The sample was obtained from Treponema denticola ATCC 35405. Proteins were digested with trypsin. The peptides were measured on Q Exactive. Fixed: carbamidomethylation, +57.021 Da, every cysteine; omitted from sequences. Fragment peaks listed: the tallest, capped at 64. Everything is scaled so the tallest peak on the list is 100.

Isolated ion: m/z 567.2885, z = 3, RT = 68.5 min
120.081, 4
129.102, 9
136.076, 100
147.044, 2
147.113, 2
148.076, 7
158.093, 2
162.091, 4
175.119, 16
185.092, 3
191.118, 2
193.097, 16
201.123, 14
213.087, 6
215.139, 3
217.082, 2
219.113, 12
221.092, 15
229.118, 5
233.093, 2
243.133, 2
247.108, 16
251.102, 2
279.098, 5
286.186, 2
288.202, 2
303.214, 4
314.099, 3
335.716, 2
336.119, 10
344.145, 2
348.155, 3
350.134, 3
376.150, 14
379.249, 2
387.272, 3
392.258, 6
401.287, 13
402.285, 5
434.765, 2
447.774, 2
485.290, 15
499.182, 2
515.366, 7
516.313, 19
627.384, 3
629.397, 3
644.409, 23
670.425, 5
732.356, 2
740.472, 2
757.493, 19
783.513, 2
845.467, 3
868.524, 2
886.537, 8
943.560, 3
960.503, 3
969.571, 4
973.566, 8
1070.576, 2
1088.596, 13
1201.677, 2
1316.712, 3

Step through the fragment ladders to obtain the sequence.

Charge 3+ and m/z 567.2885 put the neutral mass of the precursor at 1698.844 Da.

y ions, from the C-terminus, starting at water plus a proton (19.018):
y1 147.113: +128.095 = K
y2 303.214: +156.101 = R
y3 402.285: +99.071 = V
y4 515.366: +113.081 = L/I
y5 644.409: +129.043 = E
y6 757.493: +113.084 = L/I
y7 886.537: +129.044 = E
y8 973.566: +87.029 = S
y9 1088.596: +115.030 = D
y10 1201.677: +113.081 = L/I
y11 1316.712: +115.035 = D
From the final y ion to the whole peptide (MH+): 383.14 = an open gap

Reading from the N-terminal end, the b series starts at a proton (1.007):
b2 221.092: +220.085 = possibly G + Y
b4 499.182: +278.090 = possibly D + Y, or F + M, or M + M(+15.99)

Given the precursor mass, the b ion at 221.092 and the y ion at 1316.712 break bonds that are 163.05 apart: Y

These steps get as far as (220.085 Da)YDLDSELELVRK, leaving the gaps open. Mass does not tell L from I, so L stands for either.

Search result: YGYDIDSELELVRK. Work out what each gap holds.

The gap of 220.085 is YG, calculated 220.085.
Whole peptide: calculated 1698.846 Da, measured 1698.844.

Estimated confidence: 0.99
Assigned peaks: immonium Y 136.076; y5 644.409; y6 757.493; a2 193.097; b2 221.092; int. DI-CO 201.123; y9 1088.596; int. GYD 336.119; y1-H2O 129.102; y7 886.537; y8 973.566; y4 515.366; y3 402.285; int. DI 229.118; int. YD 279.098; y2 303.214; y11 1316.712; int. EL-CO 215.139; y5-NH3 627.384; b4 499.182; y10 1201.677; int. YD-CO 251.102; int. SE 217.082; int. EL 243.133; y1 147.113; y7-H2O 868.524; y6-NH3 740.472; y6^2 379.249; y2-NH3 286.186; y7-H2O^2 434.765; int. DID 344.145; y9-H2O 1070.576